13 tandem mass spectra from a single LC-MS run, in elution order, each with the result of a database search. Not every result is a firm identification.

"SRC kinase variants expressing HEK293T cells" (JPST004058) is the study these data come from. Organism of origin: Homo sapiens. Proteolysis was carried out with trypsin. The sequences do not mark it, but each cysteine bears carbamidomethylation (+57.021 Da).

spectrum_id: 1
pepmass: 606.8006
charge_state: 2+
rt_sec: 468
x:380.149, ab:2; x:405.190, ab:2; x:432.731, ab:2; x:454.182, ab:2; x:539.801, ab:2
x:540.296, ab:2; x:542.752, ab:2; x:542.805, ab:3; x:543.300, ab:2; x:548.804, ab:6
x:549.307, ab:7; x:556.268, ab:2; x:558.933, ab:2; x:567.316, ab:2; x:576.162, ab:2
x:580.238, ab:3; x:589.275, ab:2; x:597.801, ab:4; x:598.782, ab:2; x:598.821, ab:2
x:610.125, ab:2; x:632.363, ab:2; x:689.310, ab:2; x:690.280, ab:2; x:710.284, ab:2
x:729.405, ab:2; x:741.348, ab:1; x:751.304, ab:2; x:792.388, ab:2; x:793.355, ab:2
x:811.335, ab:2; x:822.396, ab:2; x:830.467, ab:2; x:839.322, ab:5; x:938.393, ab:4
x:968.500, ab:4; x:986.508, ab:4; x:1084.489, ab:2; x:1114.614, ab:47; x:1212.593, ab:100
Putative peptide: KS[+79.9663]STPEEVKK 0.50; else KSS[+79.9663]TPEEVKK 0.40
Source protein: Cofilin-1 (CFL1, P23528)
Interpreted peaks, taking the likeliest candidate: y9(2+) (542.752); parent-H2O(2+) (597.801); y5 (632.363); b6 (710.284); b7-H3PO4 (741.348); y7 (830.467); b7 (839.322); b8 (938.393); b9-H3PO4 (968.500); y9-H3PO4 (986.508); y9 (1084.489); parent (1212.593)

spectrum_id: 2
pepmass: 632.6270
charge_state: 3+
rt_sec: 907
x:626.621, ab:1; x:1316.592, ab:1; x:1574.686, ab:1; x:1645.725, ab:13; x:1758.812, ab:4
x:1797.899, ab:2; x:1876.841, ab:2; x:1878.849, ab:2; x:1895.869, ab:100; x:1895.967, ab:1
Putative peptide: HIAEEADRKY[+79.9663]EEVAR 0.90
Modified residues: phosphorylation on Y10
Chemical formula: C77H123N24O30P
Theoretical neutral mass: 1894.8575 Da
Bond coverage: 4 of 14
Order not fixed by the main ion series: A6-R15
Interpreted peaks: parent-H2O(3+) (626.621); y10 (1316.592); y12 (1574.686); y13 (1645.725); y14 (1758.812); parent (1895.869)

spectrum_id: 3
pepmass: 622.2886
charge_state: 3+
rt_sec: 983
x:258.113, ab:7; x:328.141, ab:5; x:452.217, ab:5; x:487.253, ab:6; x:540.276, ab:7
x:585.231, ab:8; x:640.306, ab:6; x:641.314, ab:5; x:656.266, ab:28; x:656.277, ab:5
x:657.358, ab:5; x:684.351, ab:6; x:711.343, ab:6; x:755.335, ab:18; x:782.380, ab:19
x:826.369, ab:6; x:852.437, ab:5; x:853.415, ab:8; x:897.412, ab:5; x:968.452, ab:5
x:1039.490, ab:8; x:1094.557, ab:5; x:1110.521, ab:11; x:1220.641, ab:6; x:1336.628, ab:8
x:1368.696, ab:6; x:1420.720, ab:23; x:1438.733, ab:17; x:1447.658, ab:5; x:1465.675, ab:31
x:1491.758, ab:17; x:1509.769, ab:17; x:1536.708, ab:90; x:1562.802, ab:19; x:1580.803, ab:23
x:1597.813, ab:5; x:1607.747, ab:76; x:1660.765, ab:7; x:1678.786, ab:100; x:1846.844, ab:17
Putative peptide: GEAAAERPGEAAVASS[+79.9663]PSK 0.55; else GEAAAERPGEAAVASSPS[+79.9663]K 0.30; else GEAAAERPGEAAVAS[+79.9663]SPSK 0.15
Source protein: Myristoylated alanine-rich C-kinase substrate (MARCKS, P29966)
Interpreted peaks, taking the likeliest candidate: b3 (258.113); y5-H3PO4 (487.253); y5 (585.231); y6 (656.266); y7-H3PO4 (657.358); y14-H3PO4(2+) (684.351); y7 (755.335); b8 (782.380); y8 (826.369); y9 (897.412); b10 (968.452); b11 (1039.490); b12 (1110.521); y13 (1336.628); y15-H3PO4 (1438.733); y14-H2O (1447.658); y14 (1465.675); y16-H3PO4 (1509.769); y15 (1536.708); y17-H3PO4 (1580.803); y16 (1607.747); y17-H2O (1660.765); y17 (1678.786)

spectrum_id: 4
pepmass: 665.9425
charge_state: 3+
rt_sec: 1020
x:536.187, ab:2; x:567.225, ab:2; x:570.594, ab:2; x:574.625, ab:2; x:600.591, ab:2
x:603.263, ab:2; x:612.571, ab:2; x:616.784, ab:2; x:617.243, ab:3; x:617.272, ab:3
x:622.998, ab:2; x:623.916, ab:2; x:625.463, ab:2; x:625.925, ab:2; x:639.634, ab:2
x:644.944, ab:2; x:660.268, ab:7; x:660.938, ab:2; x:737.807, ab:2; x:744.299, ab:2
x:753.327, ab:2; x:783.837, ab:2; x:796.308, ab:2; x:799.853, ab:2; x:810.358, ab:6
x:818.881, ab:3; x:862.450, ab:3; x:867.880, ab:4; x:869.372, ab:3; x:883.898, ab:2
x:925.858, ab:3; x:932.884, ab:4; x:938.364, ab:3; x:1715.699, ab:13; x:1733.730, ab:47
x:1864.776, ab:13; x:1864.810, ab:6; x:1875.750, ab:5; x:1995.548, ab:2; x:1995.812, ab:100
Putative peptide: MMNGGHYTY[+79.9663]SENRVEK 0.60; else MMNGGHYTYS[+79.9663]ENRVEK 0.15; else MMNGGHYT[+79.9663]YSENRVEK 0.10; else MMNGGHY[+79.9663]TYSENRVEK 0.05
Source protein: Parkinson disease protein 7 (PARK7, Q99497)
Interpreted peaks, taking the likeliest candidate: y9(2+) (603.263); parent-NH3(3+) (660.268); y11(2+) (753.327); y13(2+) (810.358); y15(2+) (932.884); y14-H2O (1715.699); y14 (1733.730); y15 (1864.776); parent (1995.812)

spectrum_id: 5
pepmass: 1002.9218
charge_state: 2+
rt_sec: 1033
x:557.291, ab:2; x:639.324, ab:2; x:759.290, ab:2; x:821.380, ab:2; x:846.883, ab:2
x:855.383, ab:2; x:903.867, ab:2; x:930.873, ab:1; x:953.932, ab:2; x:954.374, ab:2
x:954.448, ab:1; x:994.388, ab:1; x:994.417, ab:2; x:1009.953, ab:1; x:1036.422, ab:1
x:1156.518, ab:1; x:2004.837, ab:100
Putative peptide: TPS[+79.9663]PKEEDEEPESPPEK 0.55
Interpreted peaks: y5 (557.291); b13-H2O(2+) (759.290); y15(2+) (903.867); parent-H3PO4(2+) (953.932); parent-NH3(2+) (994.417); y10 (1156.518); parent (2004.837)

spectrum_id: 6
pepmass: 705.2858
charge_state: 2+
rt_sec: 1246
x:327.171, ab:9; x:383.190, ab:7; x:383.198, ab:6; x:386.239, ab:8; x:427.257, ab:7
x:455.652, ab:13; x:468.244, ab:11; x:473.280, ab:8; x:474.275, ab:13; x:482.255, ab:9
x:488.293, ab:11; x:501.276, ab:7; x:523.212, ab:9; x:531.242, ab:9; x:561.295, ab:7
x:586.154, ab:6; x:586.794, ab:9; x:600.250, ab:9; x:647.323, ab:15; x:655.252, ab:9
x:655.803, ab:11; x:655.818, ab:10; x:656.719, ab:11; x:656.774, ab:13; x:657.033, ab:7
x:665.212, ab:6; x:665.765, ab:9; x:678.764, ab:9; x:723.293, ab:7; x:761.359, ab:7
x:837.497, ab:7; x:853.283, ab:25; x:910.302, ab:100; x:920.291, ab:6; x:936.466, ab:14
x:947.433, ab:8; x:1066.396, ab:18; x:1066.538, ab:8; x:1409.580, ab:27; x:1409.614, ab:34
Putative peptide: ETIGVGSY[+79.9663]SECK 0.90
Modified residues: phosphorylation on Y8
Chemical formula: C55H89N14O25PS
Theoretical neutral mass: 1408.5582 Da
Bond coverage: 4 of 11
Source protein: Ribosomal protein S6 kinase alpha-1 (RPS6KA1, Q15418)
Order not fixed by the main ion series: E1-I3, G4-V5, S7-Y8, S9-K12
Interpreted peaks: b4-H2O (383.190); y7(2+) (455.652); b5-H2O (482.255); y4 (523.212); y6 (853.283); y7 (910.302); y9 (1066.396)

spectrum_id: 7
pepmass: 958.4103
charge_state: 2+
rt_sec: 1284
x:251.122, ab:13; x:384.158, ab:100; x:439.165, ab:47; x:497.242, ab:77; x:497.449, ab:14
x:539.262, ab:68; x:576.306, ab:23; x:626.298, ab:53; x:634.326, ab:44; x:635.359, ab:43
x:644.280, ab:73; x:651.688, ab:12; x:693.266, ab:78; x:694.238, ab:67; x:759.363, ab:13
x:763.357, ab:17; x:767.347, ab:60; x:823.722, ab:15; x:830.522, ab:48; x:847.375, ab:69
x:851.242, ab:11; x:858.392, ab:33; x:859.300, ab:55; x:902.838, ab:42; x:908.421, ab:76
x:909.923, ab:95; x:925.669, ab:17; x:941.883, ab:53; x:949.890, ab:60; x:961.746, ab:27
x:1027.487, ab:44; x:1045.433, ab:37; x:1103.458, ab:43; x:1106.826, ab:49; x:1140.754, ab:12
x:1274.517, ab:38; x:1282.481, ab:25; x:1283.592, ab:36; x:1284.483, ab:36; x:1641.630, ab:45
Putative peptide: HSLNSSS[+79.9663]ASTTEPDFQK 0.45; else HSLNSSSAS[+79.9663]TTEPDFQK 0.20; else HSLNSS[+79.9663]SASTTEPDFQK 0.10; else HSLNSSSASTT[+79.9663]EPDFQK 0.05
Interpreted peaks, taking the likeliest candidate: b5 (539.262); b6 (626.298); y5 (634.326); y6 (763.357); y7-NH3 (847.375); parent-NH3(2+) (949.890); b12 (1282.481); b15 (1641.630)

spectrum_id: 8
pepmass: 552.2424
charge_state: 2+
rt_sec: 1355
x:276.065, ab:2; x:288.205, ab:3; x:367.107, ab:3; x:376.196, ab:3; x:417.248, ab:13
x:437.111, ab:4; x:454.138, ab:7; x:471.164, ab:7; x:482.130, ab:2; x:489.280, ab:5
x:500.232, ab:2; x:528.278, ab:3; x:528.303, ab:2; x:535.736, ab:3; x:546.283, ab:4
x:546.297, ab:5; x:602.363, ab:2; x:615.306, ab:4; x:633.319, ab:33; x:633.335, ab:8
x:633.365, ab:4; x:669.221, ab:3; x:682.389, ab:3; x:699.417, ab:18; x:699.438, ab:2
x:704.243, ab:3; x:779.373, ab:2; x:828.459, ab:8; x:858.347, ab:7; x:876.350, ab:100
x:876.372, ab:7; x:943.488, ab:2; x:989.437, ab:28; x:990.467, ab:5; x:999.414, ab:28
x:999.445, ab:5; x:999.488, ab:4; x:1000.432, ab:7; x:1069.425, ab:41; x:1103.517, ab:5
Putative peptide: NIY[+79.9663]SEELR 0.99
Modified residues: phosphorylation on Y3
Chemical formula: C44H71N12O19P
Theoretical neutral mass: 1102.4696 Da
Bond coverage: 6 of 7
Source protein: Prelamin-A/C (LMNA, P02545)
Order not fixed by the main ion series: L7-R8
Interpreted peaks: y2 (288.205); y3 (417.248); b3-NH3 (454.138); b3 (471.164); y4-H2O (528.278); y4 (546.283); y5-H2O (615.306); y5 (633.319); b5-H2O (669.221); y6-H2O (858.347); y6 (876.350); y7 (989.437)

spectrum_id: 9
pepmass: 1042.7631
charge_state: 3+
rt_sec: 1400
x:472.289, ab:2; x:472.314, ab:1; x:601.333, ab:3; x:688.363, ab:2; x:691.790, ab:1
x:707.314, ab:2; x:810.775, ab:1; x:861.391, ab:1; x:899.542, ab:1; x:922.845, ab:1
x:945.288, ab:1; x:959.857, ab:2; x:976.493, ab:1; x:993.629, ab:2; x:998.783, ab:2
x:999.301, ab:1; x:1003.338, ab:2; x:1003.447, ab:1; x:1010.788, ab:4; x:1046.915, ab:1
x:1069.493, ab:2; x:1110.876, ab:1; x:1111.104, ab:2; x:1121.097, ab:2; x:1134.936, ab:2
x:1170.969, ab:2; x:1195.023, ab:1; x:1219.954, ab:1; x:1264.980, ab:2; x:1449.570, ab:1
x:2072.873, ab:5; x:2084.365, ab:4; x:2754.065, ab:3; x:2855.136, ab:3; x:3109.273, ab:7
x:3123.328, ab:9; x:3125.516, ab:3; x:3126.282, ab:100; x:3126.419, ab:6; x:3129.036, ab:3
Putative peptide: no confident match

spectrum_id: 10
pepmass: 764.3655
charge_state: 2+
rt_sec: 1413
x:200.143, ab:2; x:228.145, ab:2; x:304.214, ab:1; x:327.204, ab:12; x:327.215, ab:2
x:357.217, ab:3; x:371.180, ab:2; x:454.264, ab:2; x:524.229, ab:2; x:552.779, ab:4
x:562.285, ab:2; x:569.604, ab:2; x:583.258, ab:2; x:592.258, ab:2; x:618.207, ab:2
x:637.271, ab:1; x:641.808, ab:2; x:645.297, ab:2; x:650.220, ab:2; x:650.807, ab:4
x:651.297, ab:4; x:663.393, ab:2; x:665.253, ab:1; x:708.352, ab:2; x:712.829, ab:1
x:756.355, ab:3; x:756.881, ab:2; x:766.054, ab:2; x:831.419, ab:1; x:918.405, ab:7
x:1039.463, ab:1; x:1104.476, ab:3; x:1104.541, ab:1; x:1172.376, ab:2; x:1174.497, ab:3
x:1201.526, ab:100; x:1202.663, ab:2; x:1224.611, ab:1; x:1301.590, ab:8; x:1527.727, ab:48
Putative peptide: NLVPGESVY[+79.9663]GEKR 0.98
Modified residues: phosphorylation on Y9
Chemical formula: C63H103N18O24P
Theoretical neutral mass: 1526.7130 Da
Bond coverage: 6 of 12
Source protein: rRNA 2'-O-methyltransferase fibrillarin (FBL, P22087)
Order not fixed by the main ion series: N1-L2, S7-Y9, G10-R13
Interpreted peaks: a2 (200.143); b3 (327.204); y8(2+) (524.229); y10-H2O(2+) (592.258); y11(2+) (650.807); y7 (918.405); b9 (1039.463); y9 (1104.476); y10 (1201.526); parent (1527.727)

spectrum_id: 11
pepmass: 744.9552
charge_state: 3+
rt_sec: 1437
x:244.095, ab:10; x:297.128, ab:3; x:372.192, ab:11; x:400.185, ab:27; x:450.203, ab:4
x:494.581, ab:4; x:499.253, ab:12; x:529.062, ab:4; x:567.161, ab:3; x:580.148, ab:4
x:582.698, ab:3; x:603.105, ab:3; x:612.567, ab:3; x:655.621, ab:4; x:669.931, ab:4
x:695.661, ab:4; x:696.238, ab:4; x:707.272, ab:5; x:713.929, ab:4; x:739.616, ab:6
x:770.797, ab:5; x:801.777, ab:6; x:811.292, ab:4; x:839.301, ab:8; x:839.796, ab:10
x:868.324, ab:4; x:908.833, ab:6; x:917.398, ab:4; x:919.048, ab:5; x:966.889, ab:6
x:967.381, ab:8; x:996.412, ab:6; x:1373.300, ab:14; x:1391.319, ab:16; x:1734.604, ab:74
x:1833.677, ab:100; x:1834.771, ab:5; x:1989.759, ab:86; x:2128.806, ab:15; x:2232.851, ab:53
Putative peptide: NEGVVGGEDY[+79.9663]EEVDRY[+79.9663]SR 0.85
Modified residues: phosphorylation on Y10 and phosphorylation on Y16
Chemical formula: C86H131N25O41P2
Theoretical neutral mass: 2231.8410 Da
Bond coverage: 5 of 17
Source protein: E3 ubiquitin-protein ligase ZNF598 (ZNF598, Q86UK7)
Order not fixed by the main ion series: N1-E2, G7-R18
Interpreted peaks: b2 (244.095); a4 (372.192); b4 (400.185); b5 (499.253); y11-H2O(2+) (801.777); y12(2+) (839.301); y12(2+) 13C (839.796); y14-NH3(2+) (908.833); y15(2+) (966.889); y13 (1734.604); y14 (1833.677); y16 (1989.759); parent (2232.851)

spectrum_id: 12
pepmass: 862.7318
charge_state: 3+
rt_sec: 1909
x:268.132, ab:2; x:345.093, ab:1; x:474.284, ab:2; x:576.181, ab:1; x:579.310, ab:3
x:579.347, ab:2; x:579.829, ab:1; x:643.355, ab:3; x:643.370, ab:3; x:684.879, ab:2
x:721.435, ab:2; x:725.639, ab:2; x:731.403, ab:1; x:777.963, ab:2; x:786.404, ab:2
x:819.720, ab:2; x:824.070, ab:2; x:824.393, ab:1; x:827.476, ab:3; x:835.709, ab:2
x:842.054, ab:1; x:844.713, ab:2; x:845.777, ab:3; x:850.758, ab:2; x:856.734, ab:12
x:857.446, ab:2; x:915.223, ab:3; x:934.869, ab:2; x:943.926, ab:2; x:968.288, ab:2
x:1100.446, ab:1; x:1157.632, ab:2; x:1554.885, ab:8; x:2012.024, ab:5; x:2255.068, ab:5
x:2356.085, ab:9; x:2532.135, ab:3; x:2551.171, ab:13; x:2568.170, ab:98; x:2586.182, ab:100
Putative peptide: ETTY[+79.9663]Y[+79.9663]DVLGVKPNATQEELKK 0.65; else ETT[+79.9663]YY[+79.9663]DVLGVKPNATQEELKK 0.05; else ET[+79.9663]TYY[+79.9663]DVLGVKPNATQEELKK 0.05; else ETT[+79.9663]Y[+79.9663]YDVLGVKPNATQEELKK 0.05
Source protein: DnaJ homolog subfamily A member 1 (DNAJA1, P31689)
Interpreted peaks, taking the likeliest candidate: y10(2+) (579.310); y11(2+) (643.355); y20(3+) (819.720); y15(2+) (827.476); parent-H2O(3+) (856.734); b6-H2O (915.223); y10 (1157.632); y14 (1554.885); y17 (2012.024); y18 (2255.068); y19 (2356.085); parent (2586.182)

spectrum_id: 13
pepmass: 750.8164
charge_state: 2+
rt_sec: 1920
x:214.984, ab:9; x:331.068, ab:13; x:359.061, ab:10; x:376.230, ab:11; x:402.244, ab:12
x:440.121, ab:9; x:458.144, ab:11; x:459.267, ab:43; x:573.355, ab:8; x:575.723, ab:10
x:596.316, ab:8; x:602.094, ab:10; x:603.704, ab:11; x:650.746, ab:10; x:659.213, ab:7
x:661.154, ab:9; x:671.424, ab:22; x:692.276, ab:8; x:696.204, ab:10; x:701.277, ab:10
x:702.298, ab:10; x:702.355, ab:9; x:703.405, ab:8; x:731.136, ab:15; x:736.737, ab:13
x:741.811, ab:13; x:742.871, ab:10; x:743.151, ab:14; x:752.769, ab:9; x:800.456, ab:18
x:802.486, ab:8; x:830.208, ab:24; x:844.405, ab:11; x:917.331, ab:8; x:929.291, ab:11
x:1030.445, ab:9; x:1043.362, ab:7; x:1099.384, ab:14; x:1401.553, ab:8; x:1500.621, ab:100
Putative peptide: VDY[+79.9663]Y[+79.9663]EVLGVQR 0.99
Modified residues: phosphorylation on Y3 and phosphorylation on Y4
Chemical formula: C61H95N15O25P2
Theoretical neutral mass: 1499.6099 Da
Bond coverage: 6 of 10
Source protein: DnaJ homolog subfamily B member 6 (DNAJB6, O75190)
Order not fixed by the main ion series: D2-Y4, V9-R11
Interpreted peaks: y3 (402.244); b3-H2O (440.121); y4 (459.267); DY[+79.9663]Y[+79.9663] internal (602.094); y6 (671.424); y10-H2O(2+) (692.276); y10(2+) (701.277); DY[+79.9663]Y[+79.9663]E internal (731.136); parent-H2O(2+) (741.811); y7 (800.456); b5 (830.208); b6 (929.291); b8 (1099.384); y10 (1401.553); parent (1500.621)